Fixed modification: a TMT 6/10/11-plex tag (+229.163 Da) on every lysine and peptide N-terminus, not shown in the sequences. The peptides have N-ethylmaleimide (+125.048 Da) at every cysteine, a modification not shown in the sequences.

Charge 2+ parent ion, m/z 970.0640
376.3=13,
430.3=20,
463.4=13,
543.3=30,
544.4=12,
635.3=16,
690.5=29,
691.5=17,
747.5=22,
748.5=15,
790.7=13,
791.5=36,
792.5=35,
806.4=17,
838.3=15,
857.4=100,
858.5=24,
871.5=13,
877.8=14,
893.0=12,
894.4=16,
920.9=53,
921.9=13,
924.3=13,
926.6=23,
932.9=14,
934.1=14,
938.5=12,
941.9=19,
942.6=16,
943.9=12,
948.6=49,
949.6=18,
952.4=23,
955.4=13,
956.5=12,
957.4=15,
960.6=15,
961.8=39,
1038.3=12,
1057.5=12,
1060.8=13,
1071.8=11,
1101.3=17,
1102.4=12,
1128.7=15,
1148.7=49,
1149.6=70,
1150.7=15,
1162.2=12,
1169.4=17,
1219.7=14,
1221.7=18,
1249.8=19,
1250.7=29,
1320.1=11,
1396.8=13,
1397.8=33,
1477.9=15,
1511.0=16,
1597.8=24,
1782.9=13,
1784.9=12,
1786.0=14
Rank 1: LSIFTPNVMMISK
Confidence: confident
Mods: only the fixed ones
Chemical formula: C83[13C]8H153N17[15N]2O22S2
Calculated monoisotopic mass: 1938.1088 Da
Explained intensity: 17%
Cleavages seen: 6 of 12
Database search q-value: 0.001
Protein: DmX-like protein 1 (Dmxl1, Q6PNC0)
Location: 588-600
Organism: Mus musculus
Observed mass: 1938.113 Da
Residues whose order the peaks leave open: L1-S2, P6-I11
Labelled peaks: y(8) (1148.7), b(5) (791.5), b(3) (543.3), b(4) (690.5), b(2) (430.3), y(9) (1249.8), y(1) (376.3), y(10) (1396.8), y(2) (463.4), b(3) 13C (544.4)

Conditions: The material is from Mus musculus. The peptides result from digestion with trypsin. MS instrument: LTQ Orbitrap Velos | fragmentation: CID. Fragment masses are of low resolution, good to about 0.5 m/z.